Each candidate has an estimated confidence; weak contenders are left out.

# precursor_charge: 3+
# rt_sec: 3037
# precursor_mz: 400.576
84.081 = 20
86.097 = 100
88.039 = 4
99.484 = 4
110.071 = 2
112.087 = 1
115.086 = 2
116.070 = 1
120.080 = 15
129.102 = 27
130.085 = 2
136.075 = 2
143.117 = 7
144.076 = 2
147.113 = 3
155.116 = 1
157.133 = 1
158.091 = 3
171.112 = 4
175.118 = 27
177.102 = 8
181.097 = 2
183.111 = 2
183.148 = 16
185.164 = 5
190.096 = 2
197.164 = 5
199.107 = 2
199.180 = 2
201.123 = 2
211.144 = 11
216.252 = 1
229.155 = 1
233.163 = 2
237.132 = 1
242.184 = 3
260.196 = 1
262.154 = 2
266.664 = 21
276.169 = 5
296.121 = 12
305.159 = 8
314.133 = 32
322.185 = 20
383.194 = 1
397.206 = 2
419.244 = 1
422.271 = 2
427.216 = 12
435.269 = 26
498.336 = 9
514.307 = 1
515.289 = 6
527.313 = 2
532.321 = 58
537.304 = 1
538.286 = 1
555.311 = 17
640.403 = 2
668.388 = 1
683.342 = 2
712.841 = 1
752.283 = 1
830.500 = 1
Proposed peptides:
1. KLPTDLPLFR [confident, 99%]
Modified residues: none
Molecular formula: C57H94N14O14
Share of listed intensity explained: 78%
Protein match: Protein HID1 (PTTT1_LOCUS30260, A0A8J9SBW7)
Location: 245-254
Species: Phaeodactylum tricornutum
Annotation:
84.081  immonium K-NH3
86.097  immonium L/I
88.039  immonium D
112.087  immonium R-NH3
120.080  immonium F
158.091  y1-NH3
171.112  internal PT-CO
175.118  y1
181.097  internal PT-H2O
183.148  internal LP-CO
199.107  internal PT
211.144  internal LP
242.184  b2
266.664  y4²⁺
296.121  internal PTD-H2O
305.159  y2-NH3
314.133  internal PTD
322.185  y2
422.271  b4-H2O
427.216  internal LPTD
435.269  y3
514.307  y4-H2O
527.313  a5
532.321  y4
537.304  b5-H2O
538.286  b5-NH3
555.311  b5
640.403  a6
668.388  b6

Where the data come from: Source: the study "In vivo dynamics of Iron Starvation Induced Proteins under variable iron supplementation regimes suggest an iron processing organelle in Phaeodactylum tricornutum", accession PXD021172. The origin of the sample is Phaeodactylum tricornutum. The sample: material: cells. The peptides come from proteins digested with trypsin. Instrument | Q Exactive Plus.